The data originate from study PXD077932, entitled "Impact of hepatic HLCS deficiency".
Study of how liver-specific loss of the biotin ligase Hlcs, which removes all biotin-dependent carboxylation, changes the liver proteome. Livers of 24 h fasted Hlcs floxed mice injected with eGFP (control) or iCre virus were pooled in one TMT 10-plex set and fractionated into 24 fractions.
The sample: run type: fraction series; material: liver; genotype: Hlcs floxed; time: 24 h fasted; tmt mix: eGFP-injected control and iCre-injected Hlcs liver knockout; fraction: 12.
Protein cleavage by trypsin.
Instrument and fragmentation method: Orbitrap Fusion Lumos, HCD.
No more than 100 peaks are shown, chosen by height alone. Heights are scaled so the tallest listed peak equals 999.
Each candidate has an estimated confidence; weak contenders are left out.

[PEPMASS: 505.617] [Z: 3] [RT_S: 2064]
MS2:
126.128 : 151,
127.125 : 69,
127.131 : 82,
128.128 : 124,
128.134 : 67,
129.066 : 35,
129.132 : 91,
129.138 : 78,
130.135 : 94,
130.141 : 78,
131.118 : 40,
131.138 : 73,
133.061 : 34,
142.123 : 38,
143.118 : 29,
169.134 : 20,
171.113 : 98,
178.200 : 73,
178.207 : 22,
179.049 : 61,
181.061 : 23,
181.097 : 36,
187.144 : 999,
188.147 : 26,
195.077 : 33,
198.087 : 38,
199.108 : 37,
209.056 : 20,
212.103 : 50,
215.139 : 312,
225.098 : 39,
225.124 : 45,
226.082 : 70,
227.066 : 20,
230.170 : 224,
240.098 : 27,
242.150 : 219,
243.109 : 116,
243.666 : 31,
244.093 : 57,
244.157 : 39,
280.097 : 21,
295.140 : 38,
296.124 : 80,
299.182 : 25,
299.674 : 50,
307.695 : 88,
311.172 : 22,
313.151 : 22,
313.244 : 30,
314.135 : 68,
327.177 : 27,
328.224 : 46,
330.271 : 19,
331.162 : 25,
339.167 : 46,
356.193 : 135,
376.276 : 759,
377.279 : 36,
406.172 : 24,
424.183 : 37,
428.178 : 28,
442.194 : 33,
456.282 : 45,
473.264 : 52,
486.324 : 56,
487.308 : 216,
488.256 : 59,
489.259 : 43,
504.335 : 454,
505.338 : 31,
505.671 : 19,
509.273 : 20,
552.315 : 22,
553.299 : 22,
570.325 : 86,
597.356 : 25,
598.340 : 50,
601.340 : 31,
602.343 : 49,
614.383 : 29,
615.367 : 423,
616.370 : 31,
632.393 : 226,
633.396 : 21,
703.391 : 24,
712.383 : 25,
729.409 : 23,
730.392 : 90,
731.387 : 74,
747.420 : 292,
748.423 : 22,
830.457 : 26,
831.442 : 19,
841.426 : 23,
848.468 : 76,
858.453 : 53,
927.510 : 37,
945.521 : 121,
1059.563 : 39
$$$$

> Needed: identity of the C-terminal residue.
It is lysine (K).

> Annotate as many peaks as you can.
376.276 y1, 632.393 y3, 747.420 y4, 848.468 y5, 945.521 y6, 473.264 y6²⁺, 1059.563 y7, 215.139 b2, 328.224 b3, 456.282 b4, 570.325 b5, 486.324 y2-H2O, 487.308 y2-NH3, 244.157 y2-NH3²⁺, 614.383 y3-H2O, 615.367 y3-NH3, 729.409 y4-H2O, 730.392 y4-NH3, 830.457 y5-H2O, 831.442 y5-NH3, 927.510 y6-H2O, 552.315 b5-H2O, 553.299 b5-NH3, 187.144 a2, 171.113 internal PT-CO, 181.097 internal PT-H2O, 199.108 internal PT, 212.103 internal NP, 242.150 internal IQ, 243.109 internal QN, 244.093 internal DQ, 295.140 internal NPT-H2O, 296.124 internal PTD-H2O, 313.151 internal NPT, 314.135 internal PTD, 356.193 internal IQN, 428.178 internal NPTD, 442.194 internal PTDQ, 230.170 whole tag, 126.128 reporter ion, 127.125 reporter ion, 127.131 reporter ion, 128.128 reporter ion, 128.134 reporter ion, 129.132 reporter ion, 129.138 reporter ion, 130.135 reporter ion, 130.141 reporter ion, 131.138 reporter ion, 188.147 a2+i, 377.279 y1+i, 616.370 y3-NH3+i, 633.396 y3+i, 748.423 y4+i

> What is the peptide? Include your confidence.
TIIQNPTDQQK(tmt) [secure]

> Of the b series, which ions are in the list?
b2, b3, b4 and b5.

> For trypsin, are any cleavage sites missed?
No, none.

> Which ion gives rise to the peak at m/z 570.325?
m/z 570.325 is labelled b5, which refers to the first 5 residues (TIIQN), charge 1+.

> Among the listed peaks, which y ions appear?
y1, y3, y4, y5, y6 and y7.